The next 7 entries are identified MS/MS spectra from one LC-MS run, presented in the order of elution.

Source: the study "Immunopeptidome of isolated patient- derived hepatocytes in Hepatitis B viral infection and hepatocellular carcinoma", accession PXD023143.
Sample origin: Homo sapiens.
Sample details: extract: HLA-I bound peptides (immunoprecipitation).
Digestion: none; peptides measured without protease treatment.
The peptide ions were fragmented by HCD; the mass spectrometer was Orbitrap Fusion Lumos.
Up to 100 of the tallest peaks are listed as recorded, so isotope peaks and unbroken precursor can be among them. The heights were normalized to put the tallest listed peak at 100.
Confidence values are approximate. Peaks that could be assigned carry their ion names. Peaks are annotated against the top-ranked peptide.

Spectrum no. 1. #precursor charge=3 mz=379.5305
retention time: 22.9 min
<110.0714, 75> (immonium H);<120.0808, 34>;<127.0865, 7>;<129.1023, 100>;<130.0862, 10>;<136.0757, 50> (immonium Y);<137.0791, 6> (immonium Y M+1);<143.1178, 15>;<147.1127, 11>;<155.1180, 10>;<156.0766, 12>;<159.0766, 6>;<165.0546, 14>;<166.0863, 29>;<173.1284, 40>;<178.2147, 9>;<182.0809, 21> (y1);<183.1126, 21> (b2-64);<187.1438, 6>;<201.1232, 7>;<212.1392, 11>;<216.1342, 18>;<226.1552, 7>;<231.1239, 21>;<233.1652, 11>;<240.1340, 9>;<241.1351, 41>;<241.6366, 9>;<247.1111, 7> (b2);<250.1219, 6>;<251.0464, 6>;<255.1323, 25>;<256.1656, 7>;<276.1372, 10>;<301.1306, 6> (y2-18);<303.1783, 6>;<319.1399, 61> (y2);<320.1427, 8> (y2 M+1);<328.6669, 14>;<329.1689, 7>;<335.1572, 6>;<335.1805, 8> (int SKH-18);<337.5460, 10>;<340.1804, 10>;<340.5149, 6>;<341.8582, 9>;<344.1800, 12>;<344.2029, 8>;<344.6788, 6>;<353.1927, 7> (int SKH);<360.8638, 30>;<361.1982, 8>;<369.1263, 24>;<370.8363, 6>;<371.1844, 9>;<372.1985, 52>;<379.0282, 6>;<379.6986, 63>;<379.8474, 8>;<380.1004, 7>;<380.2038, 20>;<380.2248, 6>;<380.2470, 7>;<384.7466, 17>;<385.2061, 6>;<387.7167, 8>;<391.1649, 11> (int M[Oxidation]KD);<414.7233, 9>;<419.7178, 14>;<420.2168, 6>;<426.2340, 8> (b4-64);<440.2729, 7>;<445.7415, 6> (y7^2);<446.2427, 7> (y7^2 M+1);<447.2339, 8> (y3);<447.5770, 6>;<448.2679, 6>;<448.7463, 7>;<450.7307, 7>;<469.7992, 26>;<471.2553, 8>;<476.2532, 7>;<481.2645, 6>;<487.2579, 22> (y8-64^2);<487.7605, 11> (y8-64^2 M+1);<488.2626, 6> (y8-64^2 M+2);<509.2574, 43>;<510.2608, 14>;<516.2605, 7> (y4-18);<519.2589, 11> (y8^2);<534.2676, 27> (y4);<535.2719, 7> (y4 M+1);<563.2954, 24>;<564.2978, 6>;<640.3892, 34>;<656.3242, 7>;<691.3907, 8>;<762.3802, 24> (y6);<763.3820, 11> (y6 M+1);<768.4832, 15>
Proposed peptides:
#1 VM[Oxidation]KDISKHY 0.99
Calculated mass: 1135.5696 Da; Backbone bonds with an ion: 7 of 8; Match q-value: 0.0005; Organism: Homo sapiens; Observed mass: 1135.570 Da; Residues whose order the peaks leave open: D4-I5

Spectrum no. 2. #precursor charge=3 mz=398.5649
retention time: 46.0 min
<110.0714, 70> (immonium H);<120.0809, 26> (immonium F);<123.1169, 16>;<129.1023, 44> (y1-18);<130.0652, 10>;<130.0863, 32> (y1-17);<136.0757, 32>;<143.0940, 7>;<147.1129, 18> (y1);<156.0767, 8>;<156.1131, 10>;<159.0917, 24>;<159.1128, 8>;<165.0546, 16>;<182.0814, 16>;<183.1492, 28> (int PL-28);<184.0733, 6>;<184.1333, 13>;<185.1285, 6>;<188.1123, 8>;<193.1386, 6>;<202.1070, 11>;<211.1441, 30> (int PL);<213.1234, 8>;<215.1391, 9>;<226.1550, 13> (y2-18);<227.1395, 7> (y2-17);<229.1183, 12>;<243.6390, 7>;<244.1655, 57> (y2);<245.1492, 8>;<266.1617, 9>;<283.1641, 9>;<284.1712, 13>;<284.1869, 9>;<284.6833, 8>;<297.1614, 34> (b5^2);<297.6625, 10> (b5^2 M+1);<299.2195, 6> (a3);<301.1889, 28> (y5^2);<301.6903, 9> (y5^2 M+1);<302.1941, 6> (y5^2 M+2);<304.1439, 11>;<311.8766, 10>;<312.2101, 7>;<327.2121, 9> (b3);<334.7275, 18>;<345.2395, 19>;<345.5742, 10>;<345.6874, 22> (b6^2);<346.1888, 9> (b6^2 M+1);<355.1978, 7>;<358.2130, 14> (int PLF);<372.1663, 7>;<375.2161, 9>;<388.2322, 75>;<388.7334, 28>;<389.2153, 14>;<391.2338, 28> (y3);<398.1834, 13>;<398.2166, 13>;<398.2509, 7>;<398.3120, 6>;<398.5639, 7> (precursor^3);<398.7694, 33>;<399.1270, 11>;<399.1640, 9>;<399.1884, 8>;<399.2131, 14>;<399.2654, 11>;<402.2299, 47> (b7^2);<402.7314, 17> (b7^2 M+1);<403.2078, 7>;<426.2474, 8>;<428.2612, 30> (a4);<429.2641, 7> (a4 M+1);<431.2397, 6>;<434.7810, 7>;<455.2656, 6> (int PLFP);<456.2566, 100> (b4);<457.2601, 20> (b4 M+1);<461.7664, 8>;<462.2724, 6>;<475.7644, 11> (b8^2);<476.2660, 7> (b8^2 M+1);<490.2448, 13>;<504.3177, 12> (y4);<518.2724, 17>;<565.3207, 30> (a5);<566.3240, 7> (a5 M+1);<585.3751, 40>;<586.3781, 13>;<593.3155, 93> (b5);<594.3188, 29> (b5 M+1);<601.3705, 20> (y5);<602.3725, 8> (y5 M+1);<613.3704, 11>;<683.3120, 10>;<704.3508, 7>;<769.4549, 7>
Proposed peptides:
#1 RGLEHPLFPK 0.99
Calculated mass: 1192.6717 Da; Backbone bonds with an ion: 7 of 9; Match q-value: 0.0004; Organism: Homo sapiens; Observed mass: 1192.673 Da; Residues whose order the peaks leave open: R1-L3

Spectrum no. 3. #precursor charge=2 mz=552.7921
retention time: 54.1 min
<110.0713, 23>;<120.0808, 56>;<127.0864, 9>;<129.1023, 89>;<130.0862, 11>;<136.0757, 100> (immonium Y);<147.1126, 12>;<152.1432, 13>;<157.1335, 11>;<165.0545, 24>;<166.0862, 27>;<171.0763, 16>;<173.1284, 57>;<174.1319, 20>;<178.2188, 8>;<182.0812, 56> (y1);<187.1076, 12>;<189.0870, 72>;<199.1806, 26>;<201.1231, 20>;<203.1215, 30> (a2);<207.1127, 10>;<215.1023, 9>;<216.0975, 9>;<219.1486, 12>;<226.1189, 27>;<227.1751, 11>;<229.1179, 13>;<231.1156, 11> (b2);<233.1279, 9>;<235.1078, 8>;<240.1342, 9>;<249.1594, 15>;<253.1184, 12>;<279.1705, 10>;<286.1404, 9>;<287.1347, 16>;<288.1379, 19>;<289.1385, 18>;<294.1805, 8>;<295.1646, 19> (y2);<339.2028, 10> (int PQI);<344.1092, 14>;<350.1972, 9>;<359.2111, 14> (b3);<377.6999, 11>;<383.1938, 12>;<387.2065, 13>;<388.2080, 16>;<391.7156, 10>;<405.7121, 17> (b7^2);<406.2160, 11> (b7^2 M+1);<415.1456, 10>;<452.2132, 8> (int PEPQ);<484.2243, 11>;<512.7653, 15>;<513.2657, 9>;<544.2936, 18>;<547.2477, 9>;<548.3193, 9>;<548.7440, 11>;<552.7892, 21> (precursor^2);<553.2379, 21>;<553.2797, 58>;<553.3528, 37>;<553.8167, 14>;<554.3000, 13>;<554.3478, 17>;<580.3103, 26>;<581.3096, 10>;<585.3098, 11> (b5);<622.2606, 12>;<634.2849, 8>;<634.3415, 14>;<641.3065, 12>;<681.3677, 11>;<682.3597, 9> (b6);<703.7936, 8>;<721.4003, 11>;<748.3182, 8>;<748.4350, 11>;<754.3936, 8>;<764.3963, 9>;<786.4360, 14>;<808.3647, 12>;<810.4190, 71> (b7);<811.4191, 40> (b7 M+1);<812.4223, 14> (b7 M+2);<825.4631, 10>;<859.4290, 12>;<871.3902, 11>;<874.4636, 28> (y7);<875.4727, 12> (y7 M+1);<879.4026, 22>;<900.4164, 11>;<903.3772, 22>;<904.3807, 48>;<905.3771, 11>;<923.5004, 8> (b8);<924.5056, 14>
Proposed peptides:
#1 MVKPEPQIY 0.99
Calculated mass: 1103.5685 Da; Backbone bonds with an ion: 6 of 8; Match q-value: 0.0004; Organism: Homo sapiens; Observed mass: 1103.570 Da; Residues whose order the peaks leave open: M1-V2, P4-E5

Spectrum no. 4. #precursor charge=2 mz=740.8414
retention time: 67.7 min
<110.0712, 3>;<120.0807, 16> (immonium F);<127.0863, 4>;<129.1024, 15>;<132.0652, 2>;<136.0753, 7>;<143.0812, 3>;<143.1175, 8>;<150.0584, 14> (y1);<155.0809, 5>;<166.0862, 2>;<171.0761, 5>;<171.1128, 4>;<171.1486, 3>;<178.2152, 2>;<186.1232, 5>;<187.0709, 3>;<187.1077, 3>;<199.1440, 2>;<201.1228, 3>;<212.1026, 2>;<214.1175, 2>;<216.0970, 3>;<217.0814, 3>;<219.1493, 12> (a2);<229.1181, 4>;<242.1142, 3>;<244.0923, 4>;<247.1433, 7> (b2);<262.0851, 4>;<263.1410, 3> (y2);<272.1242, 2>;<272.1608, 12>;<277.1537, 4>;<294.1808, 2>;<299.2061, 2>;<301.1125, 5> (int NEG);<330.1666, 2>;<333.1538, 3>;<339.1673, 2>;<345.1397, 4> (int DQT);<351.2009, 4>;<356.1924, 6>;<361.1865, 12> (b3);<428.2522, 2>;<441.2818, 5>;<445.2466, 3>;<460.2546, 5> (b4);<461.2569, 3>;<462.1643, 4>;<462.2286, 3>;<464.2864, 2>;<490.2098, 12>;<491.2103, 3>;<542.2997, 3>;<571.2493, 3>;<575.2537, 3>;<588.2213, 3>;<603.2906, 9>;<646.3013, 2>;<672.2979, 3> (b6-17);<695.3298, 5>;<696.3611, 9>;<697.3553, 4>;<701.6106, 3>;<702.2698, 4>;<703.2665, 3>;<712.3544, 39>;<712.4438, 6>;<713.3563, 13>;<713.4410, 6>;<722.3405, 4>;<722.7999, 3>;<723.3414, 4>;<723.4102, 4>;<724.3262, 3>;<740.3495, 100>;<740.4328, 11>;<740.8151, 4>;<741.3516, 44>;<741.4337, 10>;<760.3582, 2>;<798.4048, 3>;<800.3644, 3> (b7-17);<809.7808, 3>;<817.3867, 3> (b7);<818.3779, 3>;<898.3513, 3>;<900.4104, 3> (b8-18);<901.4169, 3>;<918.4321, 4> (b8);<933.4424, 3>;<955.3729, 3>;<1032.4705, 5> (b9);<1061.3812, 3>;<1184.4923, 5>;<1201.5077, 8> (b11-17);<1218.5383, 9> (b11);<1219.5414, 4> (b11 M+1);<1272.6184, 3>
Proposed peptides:
#1 FVNVNDQTNEGIM 0.99
Calculated mass: 1479.6664 Da; Backbone bonds with an ion: 8 of 12; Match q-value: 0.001; Organism: Homo sapiens; Observed mass: 1479.668 Da; Residues whose order the peaks leave open: F1-V2, N5-Q7, E10-G11

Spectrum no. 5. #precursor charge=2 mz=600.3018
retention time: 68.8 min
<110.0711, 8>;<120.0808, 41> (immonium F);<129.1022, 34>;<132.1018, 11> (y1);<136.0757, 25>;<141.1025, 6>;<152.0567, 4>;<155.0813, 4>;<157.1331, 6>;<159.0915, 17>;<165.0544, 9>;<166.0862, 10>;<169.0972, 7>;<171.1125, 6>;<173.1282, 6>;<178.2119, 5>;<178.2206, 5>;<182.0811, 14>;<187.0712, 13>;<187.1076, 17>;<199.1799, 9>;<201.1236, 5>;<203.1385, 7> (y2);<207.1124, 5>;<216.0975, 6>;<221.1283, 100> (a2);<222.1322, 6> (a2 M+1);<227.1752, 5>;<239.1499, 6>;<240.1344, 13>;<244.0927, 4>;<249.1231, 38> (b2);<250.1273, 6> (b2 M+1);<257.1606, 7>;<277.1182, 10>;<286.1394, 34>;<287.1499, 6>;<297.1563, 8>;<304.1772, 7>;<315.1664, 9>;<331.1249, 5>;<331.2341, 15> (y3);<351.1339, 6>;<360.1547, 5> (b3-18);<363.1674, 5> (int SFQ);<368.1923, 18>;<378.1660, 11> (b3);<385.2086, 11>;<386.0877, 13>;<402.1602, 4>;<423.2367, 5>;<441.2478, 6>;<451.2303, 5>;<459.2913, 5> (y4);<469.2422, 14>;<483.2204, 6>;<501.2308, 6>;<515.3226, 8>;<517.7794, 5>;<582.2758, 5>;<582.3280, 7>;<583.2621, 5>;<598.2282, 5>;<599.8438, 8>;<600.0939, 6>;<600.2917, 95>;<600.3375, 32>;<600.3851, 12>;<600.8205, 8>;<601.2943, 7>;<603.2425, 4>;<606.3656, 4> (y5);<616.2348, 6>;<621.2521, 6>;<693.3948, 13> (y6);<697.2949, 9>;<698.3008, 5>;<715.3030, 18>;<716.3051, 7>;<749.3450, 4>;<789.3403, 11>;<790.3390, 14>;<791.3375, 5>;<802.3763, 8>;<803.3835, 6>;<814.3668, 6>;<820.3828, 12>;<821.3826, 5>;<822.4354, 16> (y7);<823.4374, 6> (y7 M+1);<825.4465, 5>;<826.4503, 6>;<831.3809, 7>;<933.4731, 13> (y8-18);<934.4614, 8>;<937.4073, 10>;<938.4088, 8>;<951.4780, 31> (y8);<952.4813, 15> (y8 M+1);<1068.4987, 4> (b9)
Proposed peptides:
#1 TFEESFQKAL 0.99
Calculated mass: 1198.5870 Da; Backbone bonds with an ion: 8 of 9; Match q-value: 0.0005; Organism: Homo sapiens; Observed mass: 1198.589 Da; Residues whose order the peaks leave open: T1-F2

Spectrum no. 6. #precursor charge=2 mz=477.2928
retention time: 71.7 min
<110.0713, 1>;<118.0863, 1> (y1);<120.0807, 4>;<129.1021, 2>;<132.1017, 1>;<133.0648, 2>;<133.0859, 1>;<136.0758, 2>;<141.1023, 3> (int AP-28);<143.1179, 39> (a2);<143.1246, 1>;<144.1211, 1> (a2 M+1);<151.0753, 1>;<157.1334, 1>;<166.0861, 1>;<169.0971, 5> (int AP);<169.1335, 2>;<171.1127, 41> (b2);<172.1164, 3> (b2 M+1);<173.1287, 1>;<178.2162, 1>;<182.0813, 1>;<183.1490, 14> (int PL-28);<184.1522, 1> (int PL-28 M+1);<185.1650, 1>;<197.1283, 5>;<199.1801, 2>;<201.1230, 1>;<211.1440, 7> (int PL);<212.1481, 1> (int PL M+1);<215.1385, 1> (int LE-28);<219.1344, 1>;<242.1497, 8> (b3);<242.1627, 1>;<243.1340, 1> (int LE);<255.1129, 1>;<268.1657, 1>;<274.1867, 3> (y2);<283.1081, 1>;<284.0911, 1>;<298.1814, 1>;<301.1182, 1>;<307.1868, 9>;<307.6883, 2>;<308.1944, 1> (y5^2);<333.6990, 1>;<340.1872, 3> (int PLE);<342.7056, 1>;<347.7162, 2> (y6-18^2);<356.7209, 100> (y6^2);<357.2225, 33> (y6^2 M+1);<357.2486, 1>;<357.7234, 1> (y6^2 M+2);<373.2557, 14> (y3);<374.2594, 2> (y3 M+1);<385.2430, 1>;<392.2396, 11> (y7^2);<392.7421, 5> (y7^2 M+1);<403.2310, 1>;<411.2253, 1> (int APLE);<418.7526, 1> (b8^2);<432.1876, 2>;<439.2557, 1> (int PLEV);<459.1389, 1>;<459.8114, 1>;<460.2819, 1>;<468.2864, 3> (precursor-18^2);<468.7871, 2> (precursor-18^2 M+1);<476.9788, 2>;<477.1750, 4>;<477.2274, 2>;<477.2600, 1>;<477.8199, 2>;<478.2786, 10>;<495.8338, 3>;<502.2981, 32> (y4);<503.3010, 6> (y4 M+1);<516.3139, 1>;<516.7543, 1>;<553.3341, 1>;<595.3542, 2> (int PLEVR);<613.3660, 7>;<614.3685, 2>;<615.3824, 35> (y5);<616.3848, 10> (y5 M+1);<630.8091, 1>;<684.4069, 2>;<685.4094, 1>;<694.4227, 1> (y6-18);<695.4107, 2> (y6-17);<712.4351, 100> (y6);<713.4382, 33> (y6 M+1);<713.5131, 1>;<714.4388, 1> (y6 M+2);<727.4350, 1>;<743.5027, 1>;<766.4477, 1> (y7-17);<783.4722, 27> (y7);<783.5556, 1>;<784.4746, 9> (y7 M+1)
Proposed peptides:
#1 GLAPLEVRV 0.99
Calculated mass: 952.5706 Da; Backbone bonds with an ion: 7 of 8; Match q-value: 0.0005; Organism: Homo sapiens; Observed mass: 952.571 Da; Residues whose order the peaks leave open: G1-L2

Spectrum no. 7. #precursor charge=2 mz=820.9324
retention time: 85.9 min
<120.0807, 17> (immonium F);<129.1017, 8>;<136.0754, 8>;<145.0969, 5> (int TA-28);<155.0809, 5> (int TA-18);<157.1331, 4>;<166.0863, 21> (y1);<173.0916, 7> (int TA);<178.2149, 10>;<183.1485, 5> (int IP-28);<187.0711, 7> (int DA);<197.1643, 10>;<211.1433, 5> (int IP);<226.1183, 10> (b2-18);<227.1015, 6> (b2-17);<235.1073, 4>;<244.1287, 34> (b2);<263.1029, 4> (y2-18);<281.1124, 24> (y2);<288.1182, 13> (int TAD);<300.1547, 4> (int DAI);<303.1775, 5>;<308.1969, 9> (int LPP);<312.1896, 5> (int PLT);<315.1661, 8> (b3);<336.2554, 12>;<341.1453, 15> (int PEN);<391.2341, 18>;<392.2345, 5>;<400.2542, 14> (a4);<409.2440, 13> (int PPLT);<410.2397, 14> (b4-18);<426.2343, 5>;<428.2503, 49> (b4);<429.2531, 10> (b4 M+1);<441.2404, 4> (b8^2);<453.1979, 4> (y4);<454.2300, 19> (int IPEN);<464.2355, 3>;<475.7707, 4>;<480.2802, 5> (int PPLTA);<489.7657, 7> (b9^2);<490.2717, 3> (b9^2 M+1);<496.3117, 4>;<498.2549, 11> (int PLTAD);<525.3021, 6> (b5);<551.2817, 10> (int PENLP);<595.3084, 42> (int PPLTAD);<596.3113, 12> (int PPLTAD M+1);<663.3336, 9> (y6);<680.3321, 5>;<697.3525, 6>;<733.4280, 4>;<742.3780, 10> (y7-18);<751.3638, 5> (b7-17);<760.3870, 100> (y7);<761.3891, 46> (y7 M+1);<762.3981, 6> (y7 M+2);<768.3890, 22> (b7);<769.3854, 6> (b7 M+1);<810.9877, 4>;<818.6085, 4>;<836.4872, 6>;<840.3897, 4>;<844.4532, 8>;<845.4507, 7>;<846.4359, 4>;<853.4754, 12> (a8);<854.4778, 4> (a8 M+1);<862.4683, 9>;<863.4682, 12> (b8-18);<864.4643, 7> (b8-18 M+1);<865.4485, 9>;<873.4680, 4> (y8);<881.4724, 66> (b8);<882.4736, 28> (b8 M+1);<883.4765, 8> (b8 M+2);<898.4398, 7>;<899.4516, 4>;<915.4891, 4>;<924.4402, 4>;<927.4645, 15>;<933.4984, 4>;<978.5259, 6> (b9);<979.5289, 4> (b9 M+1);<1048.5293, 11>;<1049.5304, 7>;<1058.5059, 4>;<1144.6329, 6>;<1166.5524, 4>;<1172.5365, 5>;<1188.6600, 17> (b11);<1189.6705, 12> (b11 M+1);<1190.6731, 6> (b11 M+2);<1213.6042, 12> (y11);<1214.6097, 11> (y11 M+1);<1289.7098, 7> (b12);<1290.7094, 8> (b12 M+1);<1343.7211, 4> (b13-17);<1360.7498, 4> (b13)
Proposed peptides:
#1 KDAIPENLPPLTADF 0.99
Calculated mass: 1639.8457 Da; Backbone bonds with an ion: 11 of 14; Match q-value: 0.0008; Organism: Bos taurus; Observed mass: 1639.850 Da; Residues whose order the peaks leave open: K1-D2, E6-N7, P10-L11